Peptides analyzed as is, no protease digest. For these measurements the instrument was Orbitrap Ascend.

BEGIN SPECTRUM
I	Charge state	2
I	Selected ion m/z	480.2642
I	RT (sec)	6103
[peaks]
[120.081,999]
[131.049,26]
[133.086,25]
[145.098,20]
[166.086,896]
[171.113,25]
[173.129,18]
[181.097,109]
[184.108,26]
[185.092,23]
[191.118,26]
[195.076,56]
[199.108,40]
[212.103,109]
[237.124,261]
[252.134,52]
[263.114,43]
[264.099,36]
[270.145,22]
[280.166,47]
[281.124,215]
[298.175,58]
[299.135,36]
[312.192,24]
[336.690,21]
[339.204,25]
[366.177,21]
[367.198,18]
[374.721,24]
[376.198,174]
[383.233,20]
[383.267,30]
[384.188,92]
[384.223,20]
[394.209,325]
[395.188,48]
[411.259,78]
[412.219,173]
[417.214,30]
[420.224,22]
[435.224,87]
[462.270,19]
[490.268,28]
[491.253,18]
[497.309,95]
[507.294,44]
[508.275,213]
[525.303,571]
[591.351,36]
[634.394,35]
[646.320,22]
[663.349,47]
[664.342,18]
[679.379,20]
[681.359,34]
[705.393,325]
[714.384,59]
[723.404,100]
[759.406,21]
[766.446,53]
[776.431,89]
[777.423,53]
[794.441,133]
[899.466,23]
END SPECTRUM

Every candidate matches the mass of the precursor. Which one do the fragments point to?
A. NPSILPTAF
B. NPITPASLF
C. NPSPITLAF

It is A, NPSILPTAF. Matches among the b and y ions: 9 for A, 4 for B and 6 for C.

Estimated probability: 99%
Peaks accounted for: 120.081 [immonium F]; 166.086 [y1]; 525.303 [b5]; 394.209 [b4-H2O]; 705.393 [b7-H2O]; 237.124 [y2]; 281.124 [b3-H2O]; 508.275 [b5-NH3]; 412.219 [b4]; 794.441 [b8]; 181.097 [internal PT-H2O]; 212.103 [b2]; 723.404 [b7]; 497.309 [a5]; 776.431 [b8-H2O]; 435.224 [y4]; 411.259 [internal PSIL]; 298.175 [internal PSI]; 195.076 [b2-NH3]; 766.446 [a8]; 252.134 [internal PTA-H2O]; 280.166 [internal PSI-H2O]; 507.294 [b5-H2O]; 199.108 [internal PT]; 299.135 [b3]; 417.214 [y4-H2O]; 184.108 [a2]; 171.113 [internal PT-CO]; 312.192 [internal LPT]; 185.092 [internal PS]; 270.145 [internal PTA]; 384.223 [a4]